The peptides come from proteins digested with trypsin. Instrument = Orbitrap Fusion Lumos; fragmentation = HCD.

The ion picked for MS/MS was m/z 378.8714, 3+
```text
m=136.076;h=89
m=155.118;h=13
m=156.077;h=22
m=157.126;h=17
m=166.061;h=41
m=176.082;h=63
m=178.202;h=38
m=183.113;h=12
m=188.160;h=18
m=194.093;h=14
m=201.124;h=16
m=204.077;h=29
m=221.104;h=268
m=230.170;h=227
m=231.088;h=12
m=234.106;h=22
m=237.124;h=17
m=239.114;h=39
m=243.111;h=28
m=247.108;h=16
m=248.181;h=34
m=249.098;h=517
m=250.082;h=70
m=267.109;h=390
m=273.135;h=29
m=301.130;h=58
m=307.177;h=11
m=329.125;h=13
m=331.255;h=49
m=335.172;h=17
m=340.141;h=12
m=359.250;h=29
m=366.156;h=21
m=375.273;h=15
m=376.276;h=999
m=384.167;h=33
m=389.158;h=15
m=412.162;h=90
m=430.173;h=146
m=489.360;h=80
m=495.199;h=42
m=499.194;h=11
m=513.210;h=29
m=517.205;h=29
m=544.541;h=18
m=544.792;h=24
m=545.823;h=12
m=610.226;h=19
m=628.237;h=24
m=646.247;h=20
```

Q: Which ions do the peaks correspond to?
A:
m/z 376.276: y1
m/z 489.360: y2
m/z 267.109: b2
m/z 430.173: b3
m/z 646.247: b5
m/z 359.250: y1-NH3
m/z 249.098: b2-H2O
m/z 412.162: b3-H2O
m/z 513.210: b4-H2O
m/z 628.237: b5-H2O
m/z 239.114: a2
m/z 273.135: internal HY-CO
m/z 301.130: internal HY
m/z 517.205: internal HYTD
m/z 136.076: Imm-Y
m/z 230.170: tag ion

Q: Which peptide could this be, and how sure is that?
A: EHYTDLK[+229.1629], 95%

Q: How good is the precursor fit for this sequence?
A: Theoretical m/z 378.8713; mass error +0.3 ppm.

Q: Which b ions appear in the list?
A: b2, b3 and b5.